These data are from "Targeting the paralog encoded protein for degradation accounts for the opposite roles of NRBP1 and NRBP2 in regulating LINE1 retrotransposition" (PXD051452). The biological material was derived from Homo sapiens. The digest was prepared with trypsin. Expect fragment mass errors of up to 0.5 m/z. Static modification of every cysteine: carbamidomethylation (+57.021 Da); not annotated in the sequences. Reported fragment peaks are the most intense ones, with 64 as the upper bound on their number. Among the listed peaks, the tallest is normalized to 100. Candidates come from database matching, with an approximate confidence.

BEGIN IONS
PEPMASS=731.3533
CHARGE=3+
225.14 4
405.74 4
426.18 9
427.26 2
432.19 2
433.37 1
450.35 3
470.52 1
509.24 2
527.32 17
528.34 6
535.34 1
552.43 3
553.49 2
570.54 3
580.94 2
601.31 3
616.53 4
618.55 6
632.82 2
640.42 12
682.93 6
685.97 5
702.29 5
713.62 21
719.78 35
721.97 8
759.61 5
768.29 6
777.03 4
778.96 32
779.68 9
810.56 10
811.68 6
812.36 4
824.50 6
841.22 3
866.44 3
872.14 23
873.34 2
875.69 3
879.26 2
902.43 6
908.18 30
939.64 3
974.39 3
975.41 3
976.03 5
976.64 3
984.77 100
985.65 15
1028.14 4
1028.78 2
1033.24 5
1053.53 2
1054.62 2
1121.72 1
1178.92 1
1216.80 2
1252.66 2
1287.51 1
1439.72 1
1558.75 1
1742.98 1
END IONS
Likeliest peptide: HSPQPSPSSSFNEGLLTGGHR
Assignment confidence: very strong
Competing matches: none in contention
Formula: C93H142N30O32
Calculated mass: 2191.0406 Da
Mass error: -1.2 ppm
Explained intensity: 56%
Bonds covered: 11 of 20
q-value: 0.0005
Order not shown by the fragments: P3-Q4, P5-S6, P7-F11, G18-R21
Assigned peaks: y(19)(2+) at 984.77 | y(17)(2+) at 872.14 | b(7)-H2O at 713.62 | y(5) at 527.32 | y(6) at 640.42 | y(8) at 810.56 | y(4) at 426.18 | y(15)(2+) at 779.68 | b(16)-H2O(2+) at 824.50 | y(8) 13C at 811.68 | b(13)-H2O(2+) at 682.93 | y(5) 13C at 528.34 | y(20)(3+) at 685.97 | y(20)(2+) at 1028.14 | b(15)(2+) at 777.03 | b(2) at 225.14 | y(8)(2+) at 405.74 | b(11)(2+) at 570.54 | b(4) at 450.35 | y(9) at 939.64 | b(10)-H2O at 974.39 | y(10) at 1053.53 | b(4)-H2O at 432.19 | y(4) 13C at 427.26 | b(14) at 1439.72 | y(15) at 1558.75 | y(17) at 1742.98